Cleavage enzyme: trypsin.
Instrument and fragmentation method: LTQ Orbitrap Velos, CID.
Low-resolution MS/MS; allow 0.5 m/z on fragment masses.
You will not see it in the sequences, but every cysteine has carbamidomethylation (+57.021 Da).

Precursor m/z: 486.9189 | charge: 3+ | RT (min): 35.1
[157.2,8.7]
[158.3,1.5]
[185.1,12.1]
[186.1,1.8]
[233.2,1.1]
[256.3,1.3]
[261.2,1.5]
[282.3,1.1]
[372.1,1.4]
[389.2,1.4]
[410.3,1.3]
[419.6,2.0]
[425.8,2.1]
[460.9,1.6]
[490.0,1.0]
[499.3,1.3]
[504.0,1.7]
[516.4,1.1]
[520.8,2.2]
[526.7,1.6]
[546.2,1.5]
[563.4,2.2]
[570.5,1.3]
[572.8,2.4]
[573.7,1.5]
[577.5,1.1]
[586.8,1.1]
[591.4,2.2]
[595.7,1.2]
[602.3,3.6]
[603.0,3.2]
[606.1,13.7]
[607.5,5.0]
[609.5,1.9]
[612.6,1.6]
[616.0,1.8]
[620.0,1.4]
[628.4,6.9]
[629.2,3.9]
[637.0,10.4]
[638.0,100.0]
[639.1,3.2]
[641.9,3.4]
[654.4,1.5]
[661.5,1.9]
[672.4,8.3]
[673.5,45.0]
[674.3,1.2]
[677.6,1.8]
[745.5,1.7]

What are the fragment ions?
157.2 -> a2, 185.1 -> b2, 425.8 -> y10 3+, 520.8 -> y8 2+, 563.4 -> y4, 591.4 -> b10-H2O 2+, 602.3 -> y9 2+, 638.0 -> y10 2+, 673.5 -> y11 2+

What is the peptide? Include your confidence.
IAAYM(+15.99)QSDRFLK - confident, 99%

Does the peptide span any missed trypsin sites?
1 found, after R9.